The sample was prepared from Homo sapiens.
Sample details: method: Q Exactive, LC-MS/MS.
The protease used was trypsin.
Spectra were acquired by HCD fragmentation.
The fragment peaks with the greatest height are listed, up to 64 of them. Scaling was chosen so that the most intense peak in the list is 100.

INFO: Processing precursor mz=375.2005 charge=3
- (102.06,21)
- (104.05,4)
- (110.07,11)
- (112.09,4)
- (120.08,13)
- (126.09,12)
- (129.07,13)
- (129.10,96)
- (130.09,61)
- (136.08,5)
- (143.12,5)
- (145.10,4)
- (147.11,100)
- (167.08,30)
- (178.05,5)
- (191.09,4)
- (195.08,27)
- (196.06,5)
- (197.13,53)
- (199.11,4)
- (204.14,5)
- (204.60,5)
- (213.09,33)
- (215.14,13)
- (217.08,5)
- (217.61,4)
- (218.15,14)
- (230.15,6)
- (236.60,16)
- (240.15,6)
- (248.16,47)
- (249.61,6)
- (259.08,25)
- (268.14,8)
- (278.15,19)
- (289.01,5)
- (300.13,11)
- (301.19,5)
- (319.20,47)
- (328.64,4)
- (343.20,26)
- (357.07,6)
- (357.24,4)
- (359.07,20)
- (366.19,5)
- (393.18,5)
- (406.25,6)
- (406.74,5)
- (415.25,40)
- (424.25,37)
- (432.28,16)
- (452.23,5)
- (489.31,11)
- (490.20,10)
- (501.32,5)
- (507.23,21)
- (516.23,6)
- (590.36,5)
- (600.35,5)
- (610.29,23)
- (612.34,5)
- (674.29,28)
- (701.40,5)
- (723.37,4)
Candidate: EM(ox)TRTGLATK
Assignment confidence: 99%
Calculated mass: 1122.5703 Da | Explained intensity: 54% | From protein: Tight junction protein 2 (TJP2, Q9UDY2)
Matched peaks: a_1 (102.06), imm(M) (104.05), imm(R-NH3) (112.09), y_1-H2O (129.10), y_1-NH3 (130.09), y_1 (147.11), b_2-CH4SO (213.09), y_2-H2O (230.15), y_2 (248.16), b_2-H2O (259.08), y_3-H2O (301.19), y_3 (319.20), int. TGLA (343.20), y_8++ (424.25), y_4 (432.28), y_5 (489.31), b_4-H2O (516.23), y_6 (590.36), b_6-H2O (674.29)